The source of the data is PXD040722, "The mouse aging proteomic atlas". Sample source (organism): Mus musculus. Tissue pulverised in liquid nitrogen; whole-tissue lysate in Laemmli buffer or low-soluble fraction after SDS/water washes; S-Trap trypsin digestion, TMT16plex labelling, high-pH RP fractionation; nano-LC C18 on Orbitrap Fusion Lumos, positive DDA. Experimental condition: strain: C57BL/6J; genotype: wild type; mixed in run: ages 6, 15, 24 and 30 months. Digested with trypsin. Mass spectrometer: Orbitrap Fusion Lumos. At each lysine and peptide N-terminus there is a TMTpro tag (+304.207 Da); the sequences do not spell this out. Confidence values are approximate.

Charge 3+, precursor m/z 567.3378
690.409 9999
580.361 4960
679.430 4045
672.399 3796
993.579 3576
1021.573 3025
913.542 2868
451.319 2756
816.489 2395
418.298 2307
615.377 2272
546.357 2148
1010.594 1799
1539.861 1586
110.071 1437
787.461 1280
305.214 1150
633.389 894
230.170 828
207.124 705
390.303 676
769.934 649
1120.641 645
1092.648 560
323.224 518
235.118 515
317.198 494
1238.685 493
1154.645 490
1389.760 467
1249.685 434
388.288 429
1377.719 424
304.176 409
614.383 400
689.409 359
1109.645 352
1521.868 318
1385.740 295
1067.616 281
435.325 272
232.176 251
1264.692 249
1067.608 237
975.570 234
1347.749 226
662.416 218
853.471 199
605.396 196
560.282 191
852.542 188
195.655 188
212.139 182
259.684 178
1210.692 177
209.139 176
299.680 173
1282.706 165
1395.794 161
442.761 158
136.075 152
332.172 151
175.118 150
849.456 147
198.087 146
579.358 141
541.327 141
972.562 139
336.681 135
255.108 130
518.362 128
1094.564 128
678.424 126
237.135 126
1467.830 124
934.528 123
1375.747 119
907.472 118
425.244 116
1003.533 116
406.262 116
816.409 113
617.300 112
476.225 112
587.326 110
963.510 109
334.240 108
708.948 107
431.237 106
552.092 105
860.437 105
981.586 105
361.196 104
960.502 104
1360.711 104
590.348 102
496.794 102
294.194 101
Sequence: IQSGPPHVEK
Posterior probability: 99%
PTMs: only the fixed ones
Monoisotopic mass: 1698.9914 Da
Error: +0.1 ppm
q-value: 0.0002
Protein match: 5-oxoprolinase (Oplah, Q8K010)
Protein's organism: Mus musculus
Peaks accounted for:
- Imm-H, 110.071
- int. PH-CO, 207.124
- int. HV-CO, 209.139
- int. PH, 235.118
- int. HV, 237.135
- intact tag, 305.214
- int. PPH, 332.172
- a1, 390.303
- b1, 418.298
- int. PPHV, 431.237
- y1, 451.319
- y6-H2O++, 496.794
- a2, 518.362
- b2, 546.357
- int. PPHVE, 560.282
- y2, 580.361
- a3, 605.396
- b3-H2O, 615.377
- b3, 633.389
- a4, 662.416
- b4-H2O, 672.399
- y3, 679.430
- b4, 690.409
- b5, 787.461
- y4, 816.489
- y5, 913.542
- a7, 993.579
- y6, 1010.594
- b7, 1021.573
- y7, 1067.616
- a8, 1092.648
- b8, 1120.641
- y8, 1154.645
- b9, 1249.685
- y9-H2O, 1264.692
- y9, 1282.706